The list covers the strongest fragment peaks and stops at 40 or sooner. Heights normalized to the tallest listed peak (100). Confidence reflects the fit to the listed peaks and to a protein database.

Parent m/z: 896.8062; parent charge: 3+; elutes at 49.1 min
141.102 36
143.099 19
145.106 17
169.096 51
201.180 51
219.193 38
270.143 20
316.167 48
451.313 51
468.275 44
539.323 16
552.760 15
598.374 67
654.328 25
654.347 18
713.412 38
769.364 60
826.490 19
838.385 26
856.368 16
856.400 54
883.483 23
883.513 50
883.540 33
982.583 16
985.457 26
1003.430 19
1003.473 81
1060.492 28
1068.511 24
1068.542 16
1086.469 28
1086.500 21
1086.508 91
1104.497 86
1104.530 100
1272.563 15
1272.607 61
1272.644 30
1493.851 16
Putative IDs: {"[+304.2054]-YADDSFTPAFVSTVGIDFK[+304.2054]": "99%"}
PTMs: an iTRAQ 8-plex tag on the N-terminus and an iTRAQ 8-plex tag on K19
Theoretical neutral mass: 2687.3944 Da
Precursor mass error: +0.9 ppm
Matched intensity: 61%
Bonds covered: 13 of 18
Residues whose order the peaks leave open: P8-A9, F10-T13, D17-F18
Ions assigned:
int. PA-CO 141.102
int. PA 169.096
int. TPA 270.143
int. PAF 316.167
y(1)+ 451.313
b(1)+ 468.275
b(2)+ 539.323
b(3)+ 654.347
y(3)+ 713.412
b(4)+ 769.364
y(4)+ 826.490
b(5)-H2O+ 838.385
b(5)+ 856.400
y(5)+ 883.513
y(6)+ 982.583
b(6)-H2O+ 985.457
b(6)+ 1003.473
b(7)-H2O+ 1086.508
b(7)+ 1104.530
b(9)+ 1272.607

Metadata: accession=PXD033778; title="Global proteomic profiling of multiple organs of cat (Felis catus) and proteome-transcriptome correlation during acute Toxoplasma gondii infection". Sample organism: Felis catus. Protein cleavage by trypsin. What were the spectra measured on? TripleTOF 5600.